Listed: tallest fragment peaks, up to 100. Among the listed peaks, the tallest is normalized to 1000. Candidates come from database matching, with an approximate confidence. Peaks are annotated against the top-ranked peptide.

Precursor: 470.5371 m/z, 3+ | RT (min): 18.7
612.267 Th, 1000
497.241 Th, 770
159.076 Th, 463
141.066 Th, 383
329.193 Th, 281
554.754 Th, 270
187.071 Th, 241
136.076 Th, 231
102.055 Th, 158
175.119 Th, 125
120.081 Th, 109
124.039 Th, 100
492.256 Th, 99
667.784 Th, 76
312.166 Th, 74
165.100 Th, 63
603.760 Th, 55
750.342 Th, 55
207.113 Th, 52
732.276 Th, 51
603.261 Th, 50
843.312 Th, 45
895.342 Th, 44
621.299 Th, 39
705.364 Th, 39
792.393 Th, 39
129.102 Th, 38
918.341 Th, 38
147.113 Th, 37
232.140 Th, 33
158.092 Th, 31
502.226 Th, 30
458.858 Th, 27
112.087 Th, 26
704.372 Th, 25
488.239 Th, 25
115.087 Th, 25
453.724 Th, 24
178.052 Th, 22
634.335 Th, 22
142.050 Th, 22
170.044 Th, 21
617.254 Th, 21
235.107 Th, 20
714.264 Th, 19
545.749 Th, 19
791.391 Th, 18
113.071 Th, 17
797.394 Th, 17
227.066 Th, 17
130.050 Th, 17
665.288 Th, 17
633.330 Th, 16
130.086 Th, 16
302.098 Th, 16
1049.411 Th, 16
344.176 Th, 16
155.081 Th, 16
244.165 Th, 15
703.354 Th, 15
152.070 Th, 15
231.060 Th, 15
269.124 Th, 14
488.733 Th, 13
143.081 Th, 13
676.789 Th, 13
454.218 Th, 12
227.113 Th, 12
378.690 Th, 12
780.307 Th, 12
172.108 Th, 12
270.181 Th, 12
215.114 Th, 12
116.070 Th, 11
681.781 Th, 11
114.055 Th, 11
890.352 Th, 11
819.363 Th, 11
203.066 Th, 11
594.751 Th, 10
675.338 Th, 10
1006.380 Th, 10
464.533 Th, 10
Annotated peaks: y_10++ 612.27 | y_8++ 497.24 | a_2 159.08 | y_3 329.19 | y_9++ 554.75 | b_2 187.07 | imm Y 136.08 | imm E 102.06 | y_1 175.12 | y_4 492.26 | y_11-H2O++ 667.78 | y_3-NH3 312.17 | y_3++ 165.10 | y_10-NH3++ 603.76 | y_6 750.34 | y_10-H2O++ 603.26 | y_5 621.30 | b_8 918.34 | y_2 232.14 | y_1-NH3 158.09 | int SREE 502.23 | imm R-NH3 112.09 | y_8-H2O++ 488.24 | y_7++ 453.72 | y_9-H2O++ 545.75 | b_3 302.10 | int PG 155.08 | int DD 231.06 | y_11++ 676.79 | y_2-NH3 215.11 | a_8 890.35 | int DS 203.07 | precursor-H2O+++ 464.53
Candidate peptides:
1. GEDDSREEYPGR	very strong, 99%
PTMs: none
Elemental formula: C56H84N18O25
Calculated mass: 1408.5855 Da
Explained intensity: 74%
Cleavages seen: 11 of 11
Protein match: GYF domain-containing protein (AXG93_1962s1710, A0A176WEG7)
Residues: 436-447
Residues the ladder does not order: none

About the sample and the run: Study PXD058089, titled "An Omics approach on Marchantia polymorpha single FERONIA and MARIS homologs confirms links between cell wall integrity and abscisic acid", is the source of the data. The sample originates from Marchantia polymorpha. Recorded for this sample: run type: fraction series; material: thallus with rhizoids; pooled conditions: Tak-1, Tak-2, Mpfer-1, Mpmri-1; extract: strong cation exchange fractionation; fraction: SCX fraction 6. Proteins were cut into peptides with trypsin. Mass spectrometer: Q Exactive Plus. Fragmentation method: HCD.